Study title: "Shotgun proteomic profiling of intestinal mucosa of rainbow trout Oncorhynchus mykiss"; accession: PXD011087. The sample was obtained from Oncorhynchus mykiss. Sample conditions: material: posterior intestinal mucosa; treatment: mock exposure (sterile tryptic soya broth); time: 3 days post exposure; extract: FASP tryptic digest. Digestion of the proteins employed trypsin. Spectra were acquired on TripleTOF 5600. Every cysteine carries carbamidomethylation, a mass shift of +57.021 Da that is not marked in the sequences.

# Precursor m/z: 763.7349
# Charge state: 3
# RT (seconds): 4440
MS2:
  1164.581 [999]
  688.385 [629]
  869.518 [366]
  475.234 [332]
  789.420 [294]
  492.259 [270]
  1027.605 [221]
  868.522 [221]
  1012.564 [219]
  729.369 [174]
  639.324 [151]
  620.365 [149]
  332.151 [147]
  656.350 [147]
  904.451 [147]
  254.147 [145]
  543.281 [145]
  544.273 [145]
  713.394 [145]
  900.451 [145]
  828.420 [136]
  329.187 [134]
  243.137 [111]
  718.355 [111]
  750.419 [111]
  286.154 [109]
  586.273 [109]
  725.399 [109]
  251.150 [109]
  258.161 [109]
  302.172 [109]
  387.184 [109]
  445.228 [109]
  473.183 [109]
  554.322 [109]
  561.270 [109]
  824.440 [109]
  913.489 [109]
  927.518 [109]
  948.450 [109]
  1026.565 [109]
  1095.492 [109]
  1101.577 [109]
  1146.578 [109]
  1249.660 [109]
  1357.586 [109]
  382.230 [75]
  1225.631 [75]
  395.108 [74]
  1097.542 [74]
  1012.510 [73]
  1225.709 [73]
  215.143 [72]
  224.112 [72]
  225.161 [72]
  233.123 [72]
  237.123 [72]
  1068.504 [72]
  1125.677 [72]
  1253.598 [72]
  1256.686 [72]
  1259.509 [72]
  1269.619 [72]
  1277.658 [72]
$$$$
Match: WVDTQVVLALPYDTPVPGYR, 0.90
Modifications: none | Chemical formula: C108H161N25O30 | Matched intensity: 40% | Backbone bonds with an ion: 9 of 19 | Residues the ladder does not order: W1-V2, D3-V6, L8-A9, P11-Y12, P15-V16, P17-R20
Peak identities: a2 = 258.161 | b2 = 286.154 | y4-NH3 = 475.234 | y4 = 492.259 | y11 2+ = 639.324 | y6 = 688.385 | b6 = 729.369 | y7 = 789.420 | b7 = 828.420 | y8 = 904.451 | b9 = 1012.564 | y10-H2O = 1146.578 | y10 = 1164.581 | y11 = 1277.658